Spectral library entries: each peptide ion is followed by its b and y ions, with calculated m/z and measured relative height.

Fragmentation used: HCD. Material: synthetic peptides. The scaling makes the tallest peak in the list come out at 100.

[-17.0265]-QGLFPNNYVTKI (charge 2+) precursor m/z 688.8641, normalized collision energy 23
132.10	1	y1
260.20	14	y2
282.14	5	b3
361.24	14	y3
429.21	17	b4
460.31	5	y4
474.76	81	y8(2+)
548.30	21	y9(2+)
623.38	2	y5
737.42	4	y6
754.35	3	b7
851.46	4	y7
917.42	12	b8
948.51	100	y8
1016.48	4	b9
1095.58	1	y9
1117.53	2	b10

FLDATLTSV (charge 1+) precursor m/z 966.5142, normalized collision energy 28
205.12	11	y2
261.16	42	b2
306.17	20	y3
376.19	85	b3
447.22	38	b4
548.27	100	b5
591.33	3	y6
661.36	49	b6
762.40	35	b7
849.44	11	b8

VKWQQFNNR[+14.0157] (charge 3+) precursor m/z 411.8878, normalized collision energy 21
189.13	4	y1
228.17	8	b2
271.66	3	b4(2+)
282.65	9	y4(2+)
303.18	11	y2
335.69	9	b5(2+)
346.68	5	y5(2+)
409.22	2	b6(2+)
417.22	61	y3
503.75	21	y7(2+)
542.31	5	b4
564.29	44	y4
567.79	100	y8(2+)
670.37	11	b5
692.35	13	y5
820.41	2	y6

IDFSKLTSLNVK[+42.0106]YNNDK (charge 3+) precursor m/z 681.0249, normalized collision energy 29
147.11	7	y1
229.12	32	b2
262.14	8	y2
376.18	15	y3
412.20	20	y6(2+)
446.74	1	b8(2+)
461.74	19	y7(2+)
463.22	3	b4
490.23	29	y4
503.28	1	b9(2+)
518.76	5	y8(2+)
560.31	5	b10(2+)
575.30	1	y9(2+)
591.31	8	b5
609.84	2	b11(2+)
653.29	100	y5
704.40	12	b6
789.93	7	y13(2+)
805.45	8	b7
823.39	93	y6
833.44	13	y14(2+)
892.48	21	b8
906.98	31	y15(2+)
922.46	35	y7
964.49	28	y16(2+)
1005.56	20	b9
1036.51	27	y8
1119.60	18	b10
1149.59	4	y9
1218.67	18	b11
1236.62	9	y10
1337.67	6	y11
1450.75	5	y12

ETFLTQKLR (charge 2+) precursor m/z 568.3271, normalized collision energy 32
175.12	13	y1
231.10	12	b2
288.20	8	y2
323.21	7	y5(2+)
378.17	9	b3
379.75	13	y6(2+)
416.30	13	y3
453.28	26	y7(2+)
491.25	1	b4
503.81	16	y8(2+)
544.36	28	y4
645.40	100	y5
758.49	54	y6
905.56	43	y7
1006.60	3	y8

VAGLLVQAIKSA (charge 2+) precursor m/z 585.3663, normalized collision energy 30
171.11	65	b2
177.09	23	y2
228.13	76	b3
305.18	60	y3
341.22	48	b4
415.26	4	y8(2+)
418.27	18	y4
454.30	40	b5
489.30	19	y5
553.37	7	b6
617.36	39	y6
681.43	5	b7
716.43	100	y7
752.47	18	b8
829.51	68	y8
865.55	8	b9
942.60	10	y9
999.62	55	y10
1070.66	26	y11

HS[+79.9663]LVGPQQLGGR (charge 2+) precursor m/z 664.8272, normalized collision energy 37
175.12	10	y1
232.14	3	y2
289.16	12	y3
305.06	25	b2
378.21	2	y7(2+)
402.25	8	y4
406.72	2	y8(2+)
418.15	5	b3
517.22	4	b4
530.30	6	y5
574.24	2	b5
658.36	4	y6
755.42	28	y7
812.44	100	y8
911.51	49	y9
1024.59	33	y10

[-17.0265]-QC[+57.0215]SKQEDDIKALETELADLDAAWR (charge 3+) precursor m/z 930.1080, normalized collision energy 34
175.12	25	y1
272.07	13	b2
359.10	4	b3
361.20	11	y2
432.24	12	y3
487.20	13	b4
487.68	1	b8(2+)
503.27	100	y4
608.27	1	b10(2+)
615.26	26	b5
618.30	29	y5
643.79	31	b11(2+)
700.33	8	b12(2+)
731.38	59	y6
744.30	18	b6
764.85	4	b13(2+)
815.37	4	b14(2+)
846.41	54	y7
851.44	7	y15(2+)
859.33	21	b7
879.90	3	b15(2+)
907.99	3	y16(2+)
917.45	87	y8
936.44	2	b16(2+)
965.50	1	y17(2+)
974.35	40	b8
1023.01	1	y18(2+)
1029.47	3	b18(2+)
1030.53	55	y9
1087.44	31	b9
1143.53	4	b20(2+)
1151.56	1	y20(2+)
1159.57	27	y10
1215.53	8	b10
1260.62	48	y11
1286.57	5	b11
1389.66	32	y12
1399.65	4	b12
1502.75	18	y13
1528.69	3	b13
1573.79	18	y14
1701.88	3	y15

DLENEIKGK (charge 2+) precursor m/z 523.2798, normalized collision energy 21
147.11	4	y1
204.13	28	y2
229.12	100	b2
332.23	20	y3
358.16	29	b3
409.22	48	y7(2+)
445.31	24	y4
465.77	64	y8(2+)
472.20	4	b4
574.36	12	y5
601.25	22	b5
688.40	67	y6
714.33	21	b6
817.44	85	y7